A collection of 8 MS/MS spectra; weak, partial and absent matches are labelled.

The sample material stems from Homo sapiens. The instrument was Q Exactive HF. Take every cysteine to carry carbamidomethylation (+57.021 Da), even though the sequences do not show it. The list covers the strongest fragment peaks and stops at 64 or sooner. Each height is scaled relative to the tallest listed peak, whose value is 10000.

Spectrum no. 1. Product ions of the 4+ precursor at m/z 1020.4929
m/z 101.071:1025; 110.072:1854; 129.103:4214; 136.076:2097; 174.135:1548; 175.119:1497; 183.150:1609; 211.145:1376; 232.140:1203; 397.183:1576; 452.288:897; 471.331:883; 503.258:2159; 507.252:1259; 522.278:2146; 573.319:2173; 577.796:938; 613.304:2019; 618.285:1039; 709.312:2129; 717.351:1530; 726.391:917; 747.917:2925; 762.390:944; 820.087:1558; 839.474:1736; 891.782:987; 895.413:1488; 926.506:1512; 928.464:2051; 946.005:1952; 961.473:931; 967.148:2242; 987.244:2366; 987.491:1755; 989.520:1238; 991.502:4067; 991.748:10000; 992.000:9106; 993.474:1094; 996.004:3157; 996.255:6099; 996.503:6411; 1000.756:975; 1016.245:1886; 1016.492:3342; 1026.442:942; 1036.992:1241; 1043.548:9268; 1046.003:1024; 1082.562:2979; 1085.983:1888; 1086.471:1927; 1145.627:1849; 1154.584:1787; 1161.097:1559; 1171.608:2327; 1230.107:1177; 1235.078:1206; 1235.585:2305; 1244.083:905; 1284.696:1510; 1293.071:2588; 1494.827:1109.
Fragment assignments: nothing assigned
Sequence: no peptide assigned

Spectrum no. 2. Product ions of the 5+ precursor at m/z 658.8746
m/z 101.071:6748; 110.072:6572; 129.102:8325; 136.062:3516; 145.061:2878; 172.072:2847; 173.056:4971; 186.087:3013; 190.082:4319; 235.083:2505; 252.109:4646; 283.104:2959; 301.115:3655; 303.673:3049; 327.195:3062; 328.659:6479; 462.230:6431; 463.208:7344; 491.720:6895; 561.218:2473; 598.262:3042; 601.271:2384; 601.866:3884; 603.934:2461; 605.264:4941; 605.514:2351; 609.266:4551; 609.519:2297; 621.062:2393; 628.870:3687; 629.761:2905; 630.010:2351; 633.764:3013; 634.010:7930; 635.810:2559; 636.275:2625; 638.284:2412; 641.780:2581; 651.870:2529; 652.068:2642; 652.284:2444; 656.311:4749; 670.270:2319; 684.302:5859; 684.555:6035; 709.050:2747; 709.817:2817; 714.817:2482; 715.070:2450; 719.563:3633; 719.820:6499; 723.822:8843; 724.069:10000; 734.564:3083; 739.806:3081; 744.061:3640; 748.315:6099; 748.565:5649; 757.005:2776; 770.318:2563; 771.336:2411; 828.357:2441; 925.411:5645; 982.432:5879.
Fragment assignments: nothing assigned
Sequence: no confident match

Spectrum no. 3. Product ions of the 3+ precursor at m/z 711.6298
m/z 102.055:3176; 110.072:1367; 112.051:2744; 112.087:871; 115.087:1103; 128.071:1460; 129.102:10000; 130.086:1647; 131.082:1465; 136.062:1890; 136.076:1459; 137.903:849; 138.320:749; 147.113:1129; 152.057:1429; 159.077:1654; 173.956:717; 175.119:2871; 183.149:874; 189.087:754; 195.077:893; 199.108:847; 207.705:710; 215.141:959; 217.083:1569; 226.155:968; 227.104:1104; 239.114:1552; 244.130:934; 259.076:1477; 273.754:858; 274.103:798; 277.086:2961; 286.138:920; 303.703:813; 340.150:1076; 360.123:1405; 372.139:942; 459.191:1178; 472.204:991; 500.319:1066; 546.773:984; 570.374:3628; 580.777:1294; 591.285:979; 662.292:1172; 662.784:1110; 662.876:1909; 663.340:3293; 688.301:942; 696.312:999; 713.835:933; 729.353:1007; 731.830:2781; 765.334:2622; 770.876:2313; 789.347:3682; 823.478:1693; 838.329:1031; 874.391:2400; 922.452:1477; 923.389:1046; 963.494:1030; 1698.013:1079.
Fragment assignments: nothing assigned
Sequence: no reliable match

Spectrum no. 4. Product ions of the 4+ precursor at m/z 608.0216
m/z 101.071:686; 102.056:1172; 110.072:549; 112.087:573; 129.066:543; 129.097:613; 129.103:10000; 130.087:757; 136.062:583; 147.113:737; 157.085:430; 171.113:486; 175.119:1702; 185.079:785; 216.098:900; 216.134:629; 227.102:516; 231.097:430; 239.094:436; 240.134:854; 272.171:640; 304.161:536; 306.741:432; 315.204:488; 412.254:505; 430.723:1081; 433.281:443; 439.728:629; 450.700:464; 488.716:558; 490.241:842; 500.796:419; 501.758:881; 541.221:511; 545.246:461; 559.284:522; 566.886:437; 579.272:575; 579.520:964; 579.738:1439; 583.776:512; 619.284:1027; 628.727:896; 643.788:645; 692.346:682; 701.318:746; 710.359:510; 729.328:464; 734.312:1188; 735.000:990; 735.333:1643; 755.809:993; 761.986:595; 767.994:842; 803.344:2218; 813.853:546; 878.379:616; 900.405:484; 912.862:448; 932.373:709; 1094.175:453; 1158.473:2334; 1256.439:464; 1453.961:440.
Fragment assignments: nothing assigned
Sequence: unknown

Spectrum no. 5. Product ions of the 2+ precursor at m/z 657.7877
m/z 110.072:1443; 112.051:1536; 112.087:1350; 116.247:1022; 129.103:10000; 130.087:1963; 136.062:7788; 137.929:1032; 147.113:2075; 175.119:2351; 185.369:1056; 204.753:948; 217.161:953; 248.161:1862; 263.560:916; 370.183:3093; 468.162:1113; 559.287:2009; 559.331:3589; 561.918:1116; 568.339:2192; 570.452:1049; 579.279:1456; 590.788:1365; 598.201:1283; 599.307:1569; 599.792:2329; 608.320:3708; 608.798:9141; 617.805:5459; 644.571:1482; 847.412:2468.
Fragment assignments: nothing assigned
Sequence: no peptide assigned

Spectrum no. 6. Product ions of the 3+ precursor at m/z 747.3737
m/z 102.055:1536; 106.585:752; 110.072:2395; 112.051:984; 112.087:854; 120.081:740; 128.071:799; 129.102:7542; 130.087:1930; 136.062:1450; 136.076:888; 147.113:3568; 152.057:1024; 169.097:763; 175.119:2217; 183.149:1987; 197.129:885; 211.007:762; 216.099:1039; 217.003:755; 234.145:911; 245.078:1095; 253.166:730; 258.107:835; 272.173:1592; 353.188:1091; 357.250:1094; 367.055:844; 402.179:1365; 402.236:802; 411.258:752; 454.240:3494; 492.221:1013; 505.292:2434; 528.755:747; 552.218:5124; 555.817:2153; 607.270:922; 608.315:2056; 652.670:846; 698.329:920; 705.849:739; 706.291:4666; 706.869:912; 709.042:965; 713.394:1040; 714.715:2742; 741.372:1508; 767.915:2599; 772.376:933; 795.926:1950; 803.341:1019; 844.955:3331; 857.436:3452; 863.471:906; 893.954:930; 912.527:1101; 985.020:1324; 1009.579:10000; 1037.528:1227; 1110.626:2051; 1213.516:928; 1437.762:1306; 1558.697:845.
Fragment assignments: nothing assigned
Sequence: not identified

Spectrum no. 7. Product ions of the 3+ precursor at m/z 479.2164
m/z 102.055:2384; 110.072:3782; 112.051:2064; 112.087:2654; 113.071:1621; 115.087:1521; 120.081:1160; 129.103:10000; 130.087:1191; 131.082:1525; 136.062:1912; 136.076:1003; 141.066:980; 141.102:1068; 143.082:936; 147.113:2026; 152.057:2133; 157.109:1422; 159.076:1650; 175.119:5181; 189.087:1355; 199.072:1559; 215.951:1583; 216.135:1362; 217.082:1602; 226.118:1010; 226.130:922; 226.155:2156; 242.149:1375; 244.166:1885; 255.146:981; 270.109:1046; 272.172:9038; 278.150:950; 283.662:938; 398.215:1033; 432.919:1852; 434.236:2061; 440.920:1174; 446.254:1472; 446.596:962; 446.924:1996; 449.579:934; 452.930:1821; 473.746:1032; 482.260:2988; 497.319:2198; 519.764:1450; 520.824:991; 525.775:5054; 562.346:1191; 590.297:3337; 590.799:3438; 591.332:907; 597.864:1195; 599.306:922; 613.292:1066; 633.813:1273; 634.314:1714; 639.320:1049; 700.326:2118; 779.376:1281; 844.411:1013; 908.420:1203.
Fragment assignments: 175.119 y1; 272.172 y2; 159.076 b2; 157.109 y1-18; 255.146 y2-17; 398.215 y4-98; 639.320 y7-98; 482.260 y10-98(2+); 525.775 y11-98(2+); 590.297 y12-98(2+); 633.813 y13-98(2+); 141.066 b2-18; 270.109 b3-18; 131.082 a2; 102.055 Imm-E; 112.087 Imm-R-17; 590.799 y12-98(2+)+i; 634.314 y13-98(2+)+i
Sequence: ASESPARGPSGS[Phospho]PR (confidence 0.90) or ASESPARGPS[Phospho]GSPR (confidence 0.10)
Positional isomers that this scan does not fully resolve.

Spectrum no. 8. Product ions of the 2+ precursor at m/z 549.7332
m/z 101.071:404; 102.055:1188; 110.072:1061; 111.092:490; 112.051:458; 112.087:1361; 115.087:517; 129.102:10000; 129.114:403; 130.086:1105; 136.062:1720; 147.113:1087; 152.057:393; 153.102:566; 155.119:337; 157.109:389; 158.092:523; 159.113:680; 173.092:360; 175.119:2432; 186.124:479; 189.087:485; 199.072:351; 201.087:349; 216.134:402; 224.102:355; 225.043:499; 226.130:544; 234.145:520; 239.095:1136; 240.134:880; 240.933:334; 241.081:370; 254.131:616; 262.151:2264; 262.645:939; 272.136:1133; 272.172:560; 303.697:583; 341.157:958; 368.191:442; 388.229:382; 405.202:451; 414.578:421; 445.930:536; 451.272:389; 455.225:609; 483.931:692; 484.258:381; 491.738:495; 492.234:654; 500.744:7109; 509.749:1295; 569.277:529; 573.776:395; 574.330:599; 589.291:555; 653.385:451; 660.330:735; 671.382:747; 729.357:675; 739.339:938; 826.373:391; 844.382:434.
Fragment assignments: nothing assigned
Sequence: unidentified